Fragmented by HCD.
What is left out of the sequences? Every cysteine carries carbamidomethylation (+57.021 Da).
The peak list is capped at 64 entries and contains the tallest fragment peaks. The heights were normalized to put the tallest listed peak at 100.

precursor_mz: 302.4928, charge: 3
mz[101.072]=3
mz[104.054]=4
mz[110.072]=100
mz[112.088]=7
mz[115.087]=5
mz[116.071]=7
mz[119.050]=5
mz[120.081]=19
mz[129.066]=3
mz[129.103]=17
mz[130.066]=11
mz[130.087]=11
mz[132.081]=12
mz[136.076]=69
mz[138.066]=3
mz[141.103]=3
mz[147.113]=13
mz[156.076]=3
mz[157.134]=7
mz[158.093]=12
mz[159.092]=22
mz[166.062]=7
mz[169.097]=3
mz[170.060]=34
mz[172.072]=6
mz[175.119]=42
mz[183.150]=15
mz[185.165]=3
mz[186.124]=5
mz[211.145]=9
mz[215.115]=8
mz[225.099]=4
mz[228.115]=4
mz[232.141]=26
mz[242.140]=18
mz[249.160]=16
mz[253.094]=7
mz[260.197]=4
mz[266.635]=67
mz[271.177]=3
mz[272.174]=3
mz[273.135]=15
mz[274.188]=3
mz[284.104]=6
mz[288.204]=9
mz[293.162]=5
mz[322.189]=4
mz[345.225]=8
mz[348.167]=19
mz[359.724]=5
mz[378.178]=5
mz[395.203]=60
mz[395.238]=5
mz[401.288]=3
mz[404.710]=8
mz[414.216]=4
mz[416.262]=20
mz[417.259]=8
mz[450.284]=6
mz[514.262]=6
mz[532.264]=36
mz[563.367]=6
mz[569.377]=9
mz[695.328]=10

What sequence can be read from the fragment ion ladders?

The uncharged mass of the precursor at m/z 302.4928 (3+) is 904.457 Da.

y-ion series, C-terminus onward, starting at 19.018 (water plus a proton):
y1 175.119: +156.101 = R
y2 232.141: +57.022 = G
y3 395.203: +163.062 = Y
y4 532.264: +137.061 = H
y5 695.328: +163.064 = Y
From the final y ion to the whole peptide (MH+): 210.14 = a mass that would fit L/I + P

Sequence with mass gaps: [210.14]YHYGR.

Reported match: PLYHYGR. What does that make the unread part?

210.14 Da is PL, whose residues add up to 210.137.
The peptide's calculated mass is 904.456 Da.

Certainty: high, 99%
Interpreted peaks: 175.119 (y1); 232.141 (y2); 395.203 (y3); 532.264 (y4); 266.635 (y4^2); 695.328 (y5); 348.167 (y5^2); 404.710 (y6^2); 211.145 (b2); 158.093 (y1-NH3); 215.115 (y2-NH3); 378.178 (y3-NH3); 183.150 (a2); 414.216 (int LYH); 110.072 (H immonium); 112.088 (R-NH3 immonium); 136.076 (Y immonium)